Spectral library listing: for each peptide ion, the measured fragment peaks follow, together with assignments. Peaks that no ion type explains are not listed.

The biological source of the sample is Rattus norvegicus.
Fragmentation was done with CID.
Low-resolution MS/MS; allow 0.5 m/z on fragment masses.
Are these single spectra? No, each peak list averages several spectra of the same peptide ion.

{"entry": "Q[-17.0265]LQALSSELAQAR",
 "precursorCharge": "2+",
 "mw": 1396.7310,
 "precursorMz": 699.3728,
 "mz": [175.13, 197.17, 225.17, 246.17, 353.20, 374.23, 396.27, 407.23, 424.23, 445.27, 509.33, 537.33, 558.40, 578.33, 606.37, 624.37, 687.43, 690.37, 693.40, 774.47, 843.47, 861.50, 953.57, 956.53, 974.60, 1045.60],
 "h": [2, 1, 1, 5, 48, 9, 2, 2, 67, 13, 3, 23, 13, 7, 5, 13, 10, 7, 2, 33, 4, 100, 4, 4, 25, 11],
 "annotation": ["y1", "a2", "b2", "y2", "b3", "y3", "a4", "b4-NH3", "b4", "y4", "a5", "b5", "y5", "y11-H2O^2", "b6-H2O", "b6", "y6", "prec-H2O^2", "b7-H2O", "y7", "y8-H2O", "y8", "b9", "y9-H2O", "y9", "y10"]}
Estimated probability: 0.99